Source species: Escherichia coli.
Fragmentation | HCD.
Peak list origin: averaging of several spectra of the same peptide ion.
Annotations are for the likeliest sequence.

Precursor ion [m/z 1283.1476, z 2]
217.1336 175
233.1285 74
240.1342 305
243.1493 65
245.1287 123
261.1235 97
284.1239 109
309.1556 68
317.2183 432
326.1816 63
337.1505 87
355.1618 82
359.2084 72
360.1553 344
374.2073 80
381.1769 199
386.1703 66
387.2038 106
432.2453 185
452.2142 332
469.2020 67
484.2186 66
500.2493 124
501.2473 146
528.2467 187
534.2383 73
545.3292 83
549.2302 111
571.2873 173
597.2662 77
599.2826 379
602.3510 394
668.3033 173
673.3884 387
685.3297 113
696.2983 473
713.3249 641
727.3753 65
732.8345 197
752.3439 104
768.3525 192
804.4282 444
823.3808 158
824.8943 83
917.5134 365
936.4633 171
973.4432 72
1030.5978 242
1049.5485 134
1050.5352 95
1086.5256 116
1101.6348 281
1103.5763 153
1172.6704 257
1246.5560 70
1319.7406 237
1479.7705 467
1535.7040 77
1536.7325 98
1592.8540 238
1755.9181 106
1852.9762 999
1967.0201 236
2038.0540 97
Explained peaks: y3 317.22; y4 432.25; y5 545.33; y6 602.35; y7 673.39; y8 804.43; y9 917.51; y10 1030.60; y11 1101.63; y12 1172.67; y13 1319.74; y14 1479.77; y15 1592.85; y16 1755.92; y17 1852.98; y18 1967.02; y19 2038.05; y21++ 1103.58; b2 245.13; b3 360.16; b5 528.25; b6 599.28; b7 713.32; b9 973.44; b10 1086.53; b11 1246.56; b14 1535.70; b7-NH3 696.30; a2 217.13; a5 500.25; a6 571.29; a7 685.33; internal PY-CO 233.13; internal PAA 240.13; internal PY 261.12; internal DPA 284.12; internal DPAA 355.16; internal PYL 374.21; internal PDPA 381.18; internal PDPAA 452.21; internal PYLC[+57.0215] 534.24; internal PYLC[+57.0215]FA 752.34; b14 isotope 1536.73
What it could be:
#1 FPDPAANPYLC[+57.0215]FAALLMAGLDGIK - very strong, 98%
Explained intensity: 82% | Cleavages seen: 19 of 23 | From protein: Glutamine synthetase (glnA, P0A9C5) | Location: 361-384 | Species: Escherichia coli